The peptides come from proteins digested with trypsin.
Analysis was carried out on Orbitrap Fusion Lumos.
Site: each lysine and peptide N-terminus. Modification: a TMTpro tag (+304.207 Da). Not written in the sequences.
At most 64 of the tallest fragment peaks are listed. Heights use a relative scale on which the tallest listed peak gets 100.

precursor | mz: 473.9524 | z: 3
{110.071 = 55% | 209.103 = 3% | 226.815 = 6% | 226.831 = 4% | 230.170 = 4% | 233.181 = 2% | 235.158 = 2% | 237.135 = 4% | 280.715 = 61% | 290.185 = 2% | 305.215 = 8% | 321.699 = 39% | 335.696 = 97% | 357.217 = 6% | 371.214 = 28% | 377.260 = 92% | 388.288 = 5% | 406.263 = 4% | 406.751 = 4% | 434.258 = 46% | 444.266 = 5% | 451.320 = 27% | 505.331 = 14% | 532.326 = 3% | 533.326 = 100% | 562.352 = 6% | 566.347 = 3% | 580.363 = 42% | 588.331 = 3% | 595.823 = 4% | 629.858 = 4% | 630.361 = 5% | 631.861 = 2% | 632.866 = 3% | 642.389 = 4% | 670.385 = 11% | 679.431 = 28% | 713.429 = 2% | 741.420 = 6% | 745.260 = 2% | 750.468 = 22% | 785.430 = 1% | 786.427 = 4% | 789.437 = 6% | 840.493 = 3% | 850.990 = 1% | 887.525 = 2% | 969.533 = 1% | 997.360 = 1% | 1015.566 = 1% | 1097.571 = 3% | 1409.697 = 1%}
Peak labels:
mz,ion
451.320,y1 +K
580.363,y2 +E
679.431,y3 +V
750.468,y4 +A
887.525,y5 +H
444.266,y5(2+)
434.258,b1 +E
533.326,b2 +V
670.385,b3 +H
335.696,b3(2+)
741.420,b4 +A
371.214,b4(2+)
840.493,b5 +V
969.533,b6 +E
562.352,y2-18
406.263,a1
505.331,a2
642.389,a3
713.429,a4
209.103,internal-HA
237.135,internal-VH
110.071,immonium H
305.215,cleaved tag
Rank 1: EVHAVEK
Confidence: 99%
Calculated monoisotopic mass: 1418.8379 Da | Precursor mass error: -1.8 ppm | Share of listed intensity explained: 65% | Cleavages seen: 6 of 6 | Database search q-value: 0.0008 | Observed mass: 1418.835 Da | Order taken from the database: none